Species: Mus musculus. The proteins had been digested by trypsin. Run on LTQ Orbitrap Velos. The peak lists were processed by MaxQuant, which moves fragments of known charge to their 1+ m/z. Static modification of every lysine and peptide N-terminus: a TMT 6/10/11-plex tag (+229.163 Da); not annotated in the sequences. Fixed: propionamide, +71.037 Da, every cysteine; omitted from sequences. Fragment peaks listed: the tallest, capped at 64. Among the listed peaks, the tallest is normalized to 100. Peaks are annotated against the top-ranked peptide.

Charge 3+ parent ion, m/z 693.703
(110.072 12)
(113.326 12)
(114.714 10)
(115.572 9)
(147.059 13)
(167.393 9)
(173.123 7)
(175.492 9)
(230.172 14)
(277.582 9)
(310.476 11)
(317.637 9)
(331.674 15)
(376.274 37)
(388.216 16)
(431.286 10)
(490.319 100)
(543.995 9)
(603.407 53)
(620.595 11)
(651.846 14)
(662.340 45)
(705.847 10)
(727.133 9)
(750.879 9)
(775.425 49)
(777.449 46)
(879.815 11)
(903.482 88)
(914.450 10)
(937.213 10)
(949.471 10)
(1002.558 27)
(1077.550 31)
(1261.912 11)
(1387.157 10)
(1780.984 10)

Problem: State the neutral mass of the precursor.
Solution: M = (m/z − 1.00728) × 3 = 2078.087 Da.

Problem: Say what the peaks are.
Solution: 490.319 y2, 903.482 b6, 603.407 y3, 775.425 b5, 777.449 y4, 662.340 b4, 376.274 y1, 1077.550 y7, 1002.558 b7, 230.172 cleaved tag

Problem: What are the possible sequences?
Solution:
  VM(+15.99)EGLQVGNECLNK, 0.99

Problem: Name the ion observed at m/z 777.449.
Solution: The ion observed at m/z 777.449 is y4. It represents the last 4 residues (CLNK), charge 1+.